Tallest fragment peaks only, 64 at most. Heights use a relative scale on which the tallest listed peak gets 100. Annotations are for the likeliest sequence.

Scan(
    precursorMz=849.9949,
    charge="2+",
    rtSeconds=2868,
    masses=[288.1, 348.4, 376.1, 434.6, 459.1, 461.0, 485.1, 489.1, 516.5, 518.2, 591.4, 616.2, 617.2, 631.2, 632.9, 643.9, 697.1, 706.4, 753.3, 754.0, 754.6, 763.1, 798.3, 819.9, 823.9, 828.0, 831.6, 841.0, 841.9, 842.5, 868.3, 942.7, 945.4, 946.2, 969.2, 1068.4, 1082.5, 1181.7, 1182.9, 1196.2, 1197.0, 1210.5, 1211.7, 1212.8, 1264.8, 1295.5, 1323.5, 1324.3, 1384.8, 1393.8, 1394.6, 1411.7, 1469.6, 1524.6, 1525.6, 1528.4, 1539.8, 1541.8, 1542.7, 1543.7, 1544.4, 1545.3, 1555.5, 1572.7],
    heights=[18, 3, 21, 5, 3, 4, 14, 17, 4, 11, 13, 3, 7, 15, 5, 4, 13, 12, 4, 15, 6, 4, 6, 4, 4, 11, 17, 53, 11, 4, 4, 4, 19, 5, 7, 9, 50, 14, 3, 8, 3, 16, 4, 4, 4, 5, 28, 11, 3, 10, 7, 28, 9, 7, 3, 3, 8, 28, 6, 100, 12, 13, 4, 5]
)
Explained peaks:
- y2, 288.1
- b1, 376.1
- b6++, 485.1
- b2, 489.1
- y4, 518.2
- b8++, 591.4
- b3, 617.2
- y5, 631.2
- b10++, 706.4
- y7, 831.6
- precursor-H2O++, 841.0
- b5, 868.3
- y8, 945.4
- y8 isotope, 946.2
- b7, 1068.4
- y9, 1082.5
- b8, 1181.7
- y10, 1210.5
- b9-H2O, 1264.8
- y11, 1323.5
- y11 isotope, 1324.3
- b10-H2O, 1393.8
- b10, 1411.7
- b11, 1524.6
- b11 isotope, 1525.6
Proposed peptide: (+304.21)-ALQHNTVLTELR, 0.99
Formula: C68[13C]7H128N20[15N]2O22
Error: +0.2 ppm
Share of listed intensity explained: 54%
Cleavages seen: 10 of 11
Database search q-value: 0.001
Protein: Leiomodin-2 (LMOD2, Q6P5Q4)
Measured neutral mass: 1697.975 Da

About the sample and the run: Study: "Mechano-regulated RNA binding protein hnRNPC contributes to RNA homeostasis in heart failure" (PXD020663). The sample analysed here came from Homo sapiens. Enzyme: trypsin. The measurements used Orbitrap Fusion Lumos as the mass spectrometer and CID for fragmentation. MS2 resolution: low (0.5 m/z tolerance).